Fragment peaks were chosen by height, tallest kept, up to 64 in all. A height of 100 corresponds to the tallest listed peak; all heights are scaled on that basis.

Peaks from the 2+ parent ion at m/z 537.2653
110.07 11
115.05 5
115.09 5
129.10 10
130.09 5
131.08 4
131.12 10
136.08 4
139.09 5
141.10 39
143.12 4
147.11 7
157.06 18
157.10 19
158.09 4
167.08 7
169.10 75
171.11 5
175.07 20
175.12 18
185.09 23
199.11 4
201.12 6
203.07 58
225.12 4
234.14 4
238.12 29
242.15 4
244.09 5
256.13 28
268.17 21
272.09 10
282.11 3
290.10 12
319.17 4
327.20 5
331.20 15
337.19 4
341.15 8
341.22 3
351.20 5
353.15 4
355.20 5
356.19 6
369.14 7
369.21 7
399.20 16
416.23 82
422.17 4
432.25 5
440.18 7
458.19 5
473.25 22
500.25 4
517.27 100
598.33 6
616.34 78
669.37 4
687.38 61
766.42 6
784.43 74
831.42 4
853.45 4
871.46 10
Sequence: SDSPAVTPSGR
Assignment confidence: 99%
Next best: none close
Modifications: none; Precursor error: +1.1 ppm; Intensity explained: 82%; Bonds covered: 8 of 10; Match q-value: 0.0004; Observed mass: 1072.516 Da; Residues the ladder does not order: S1-D2, S9-G10
Matched peaks:
175.12 → y(1)
319.17 → y(3)
416.23 → y(4)
517.27 → y(5)
616.34 → y(6)
687.38 → y(7)
784.43 → y(8)
871.46 → y(9)
203.07 → b(2)
290.10 → b(3)
458.19 → b(5)
158.09 → y(1)-NH3
399.20 → y(4)-NH3
500.25 → y(5)-NH3
598.33 → y(6)-H2O
669.37 → y(7)-H2O
766.42 → y(8)-H2O
853.45 → y(9)-H2O
272.09 → b(3)-H2O
369.14 → b(4)-H2O
440.18 → b(5)-H2O
175.07 → a(2)
141.10 → int. PA-CO
143.12 → int. AV-CO
157.10 → int. SP-CO
167.08 → int. SP-H2O
169.10 → int. PA
171.11 → int. AV
185.09 → int. SP
199.11 → int. TP
201.12 → int. VT
238.12 → int. SPA-H2O
256.13 → int. SPA
268.17 → int. PAV
355.20 → int. SPAV
369.21 → int. PAVT

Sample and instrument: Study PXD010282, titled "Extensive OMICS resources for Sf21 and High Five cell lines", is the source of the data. Organisms in this study: Spodoptera frugiperda and Trichoplusia ni. The sample: strain: Sf21; material: cells; extract: tryptic peptides, high pH reversed-phase prefractionated; method: MaxQuant Andromeda peak list, HCD FTMS. Digestion enzyme: trypsin. Processing: isotope clusters collapsed and converted to charge 1; other peaks left as measured.